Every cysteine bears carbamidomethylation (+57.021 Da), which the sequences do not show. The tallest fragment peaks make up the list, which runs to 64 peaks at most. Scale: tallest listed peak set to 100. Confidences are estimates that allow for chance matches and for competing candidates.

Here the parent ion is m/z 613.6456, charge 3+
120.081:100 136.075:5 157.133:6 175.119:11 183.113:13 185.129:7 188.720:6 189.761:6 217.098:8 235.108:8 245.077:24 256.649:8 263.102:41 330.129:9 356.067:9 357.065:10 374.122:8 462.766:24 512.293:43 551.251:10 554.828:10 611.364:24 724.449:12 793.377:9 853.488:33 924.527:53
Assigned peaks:
immonium F	120.081
y8	924.527
y4	512.293
internal FD	263.102
y7	853.488
y5	611.364
y8++	462.766
internal DE	245.077
a2	183.113
y6	724.449
y1	175.119
y10++	554.828
internal EEA	330.129
internal DEE	374.122
internal FD-CO	235.108
y4++	256.649
internal AL	185.129
internal AL-CO	157.133
Call: (-17.03)-QVFDEEALAELVHSIR [0.90]
Monoisotopic mass: 1837.9210 Da | Precursor mass error: -3.3 ppm | Share of listed intensity explained: 87% | Bond coverage: 7 of 15 | Source protein: Probable chromosome-partitioning protein ParB (parB, P9WIJ9) | Residues: 77-92 | Taxon: Mycobacterium tuberculosis | Precursor neutral mass: 1837.915 Da

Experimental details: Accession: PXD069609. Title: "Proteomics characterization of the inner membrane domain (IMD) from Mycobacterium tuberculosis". The sample was obtained from Mycobacterium tuberculosis TBR27. Sample details: material: inner membrane domain fraction; medium: Middlebrook 7H9 with OADC. Protein digestion was performed with trypsin. MS instrument: Q Exactive.